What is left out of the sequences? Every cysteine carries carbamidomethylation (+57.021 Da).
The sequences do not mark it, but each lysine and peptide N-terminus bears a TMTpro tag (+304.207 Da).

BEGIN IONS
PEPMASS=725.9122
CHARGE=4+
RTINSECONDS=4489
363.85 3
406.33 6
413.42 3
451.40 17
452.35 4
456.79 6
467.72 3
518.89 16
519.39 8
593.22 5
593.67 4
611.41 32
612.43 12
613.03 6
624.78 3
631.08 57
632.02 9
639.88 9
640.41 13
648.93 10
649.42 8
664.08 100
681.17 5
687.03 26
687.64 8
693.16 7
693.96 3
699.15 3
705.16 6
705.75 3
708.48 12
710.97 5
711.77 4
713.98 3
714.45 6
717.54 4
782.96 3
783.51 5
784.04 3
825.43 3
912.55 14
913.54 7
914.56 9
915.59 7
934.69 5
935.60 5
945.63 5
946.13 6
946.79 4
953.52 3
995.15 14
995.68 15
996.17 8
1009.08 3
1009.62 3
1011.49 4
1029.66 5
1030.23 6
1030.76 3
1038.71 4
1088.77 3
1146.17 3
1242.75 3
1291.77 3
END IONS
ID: TPTKPSSLNNQLVSVDCK [99%]
Modifications: only the fixed ones | Elemental formula: C107[13C]21H217N27[15N]6O39S | Calculated monoisotopic mass: 2899.6259 Da | Matched intensity: 26% | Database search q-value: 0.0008 | Organism: Homo sapiens
Peaks accounted for: 611.41: y2, 451.40: y1, 518.89: b4++, 912.55: y5, 995.15: b13++, 708.48: y3-H2O, 612.43: y2 isotope, 913.54: y5 isotope, 406.33: b1, 945.63: b12++, 1038.71: b14++, 1011.49: y6, 452.35: y1 isotope, 825.43: y4

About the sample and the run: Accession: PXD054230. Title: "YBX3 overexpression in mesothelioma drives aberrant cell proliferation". Species sampled: Homo sapiens. Sample details: material: cultured cells; extract: OOPS interface (RNA-bound proteins); mixed conditions: mesothelioma patient-derived cell lines 7T, 8T, 13T and healthy primary control cells. Protease for the digest: trypsin. Acquired on Orbitrap Fusion Lumos with CID. Fragment tolerance: 0.5 m/z.